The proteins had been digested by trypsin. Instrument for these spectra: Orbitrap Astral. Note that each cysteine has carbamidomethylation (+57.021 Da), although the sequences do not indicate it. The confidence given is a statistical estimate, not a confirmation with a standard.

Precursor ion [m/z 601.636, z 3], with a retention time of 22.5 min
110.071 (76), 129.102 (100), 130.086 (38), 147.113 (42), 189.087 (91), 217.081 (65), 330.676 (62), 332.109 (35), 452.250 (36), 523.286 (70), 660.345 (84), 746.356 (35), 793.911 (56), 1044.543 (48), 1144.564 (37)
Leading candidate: SEDAEKVAEAIHAGTFK (confidence 90%)
Share of listed intensity explained: 96%
Cleavages seen: 7 of 16
Residues the ladder does not order: S1-E2, A4-V7, A8-I11, G14-F16
Ions assigned: 110.071 imm H, 129.102 y1-H2O, 130.086 y1-NH3, 147.113 y1, 189.087 a2, 217.081 b2, 330.676 y6++, 332.109 b3, 452.250 y4, 523.286 y5, 660.345 y6, 746.356 b15-H2O++, 793.911 y15++, 1044.543 y10